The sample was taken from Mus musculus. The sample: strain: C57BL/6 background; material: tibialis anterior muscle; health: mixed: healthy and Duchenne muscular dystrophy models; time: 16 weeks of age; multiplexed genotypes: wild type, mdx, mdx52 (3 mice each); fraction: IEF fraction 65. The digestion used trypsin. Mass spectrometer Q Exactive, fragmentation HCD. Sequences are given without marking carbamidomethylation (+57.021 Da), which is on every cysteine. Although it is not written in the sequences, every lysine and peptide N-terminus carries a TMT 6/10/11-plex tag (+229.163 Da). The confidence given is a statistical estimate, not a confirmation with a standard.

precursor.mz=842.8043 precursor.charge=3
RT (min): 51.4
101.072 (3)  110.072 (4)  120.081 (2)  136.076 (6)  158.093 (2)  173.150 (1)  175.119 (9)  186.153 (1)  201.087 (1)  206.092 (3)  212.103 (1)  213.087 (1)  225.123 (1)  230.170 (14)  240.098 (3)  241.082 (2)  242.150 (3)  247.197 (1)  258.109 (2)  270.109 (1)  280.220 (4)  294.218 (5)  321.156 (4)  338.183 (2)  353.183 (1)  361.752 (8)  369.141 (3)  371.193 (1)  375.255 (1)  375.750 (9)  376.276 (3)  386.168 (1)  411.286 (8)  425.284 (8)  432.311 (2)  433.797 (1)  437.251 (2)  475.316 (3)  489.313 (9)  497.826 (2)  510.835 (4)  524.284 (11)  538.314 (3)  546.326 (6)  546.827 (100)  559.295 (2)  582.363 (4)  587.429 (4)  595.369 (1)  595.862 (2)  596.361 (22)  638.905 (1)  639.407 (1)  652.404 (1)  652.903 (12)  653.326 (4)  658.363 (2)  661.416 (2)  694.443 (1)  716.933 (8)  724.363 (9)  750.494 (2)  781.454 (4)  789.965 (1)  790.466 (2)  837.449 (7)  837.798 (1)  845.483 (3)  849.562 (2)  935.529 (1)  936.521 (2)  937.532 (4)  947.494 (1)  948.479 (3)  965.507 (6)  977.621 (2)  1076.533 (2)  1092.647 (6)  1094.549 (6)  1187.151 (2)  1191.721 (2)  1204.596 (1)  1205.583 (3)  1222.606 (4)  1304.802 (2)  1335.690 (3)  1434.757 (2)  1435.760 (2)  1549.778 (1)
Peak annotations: 175.119 [y1+ +R], 338.183 [y2+ +Y], 437.251 [y3+ +V], 524.284 [y4+ +S], 653.326 [y5+ +E], 724.363 [y6+ +A], 837.449 [y7+ +L], 965.507 [y8+ +Q], 1094.549 [y9+ +E], 1222.606 [y10+ +Q], 1335.690 [y11+ +L], 1434.757 [y12+ +V], 1549.778 [y13+ +D], 587.429 [b1+ +K], 294.218 [b1++], 750.494 [b2+ +Y], 375.750 [b2++], 849.562 [b3+ +V], 425.284 [b3++], 977.621 [b4+ +Q], 489.313 [b4++], 1092.647 [b5+ +D], 546.827 [b5++], 1191.721 [b6+ +V], 596.361 [b6++], 1304.802 [b7+ +L], 652.903 [b7++], 716.933 [b8++ +Q], 781.454 [b9++ +E], 845.483 [b10++ +Q], 158.093 [y1-NH3+], 321.156 [y2-NH3+], 947.494 [y8-H2O+], 948.479 [y8-NH3+], 1076.533 [y9-H2O+], 1204.596 [y10-H2O+], 1205.583 [y10-NH3+], 538.314 [b5-NH3++], 201.087 [internal AE], 240.098 [internal QE-H2O], 242.150 [internal LQ], 258.109 [internal QE], 353.183 [internal LQE-H2O], 371.193 [internal LQE], 386.168 [internal QEQ], 101.072 [immonium Q], 136.076 [immonium Y], 230.170 [tag ion], 1435.760 [y12+ iso1]
Interpretation: KYVQDVLQEQLAESVYR
Posterior probability: 0.99
Other contenders: none found
Modified residues: only the fixed ones
Formula: C108[13C]8H186N26[15N]2O34
Calculated monoisotopic mass: 2525.3895 Da
Mass error: +0.6 ppm
Share of listed intensity explained: 77%
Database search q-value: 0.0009
Source protein: Nitric oxide synthase 1 (Nos1, Q9Z0J4)
Location: 1321-1337
Protein's organism: Mus musculus
Measured neutral mass: 2525.391 Da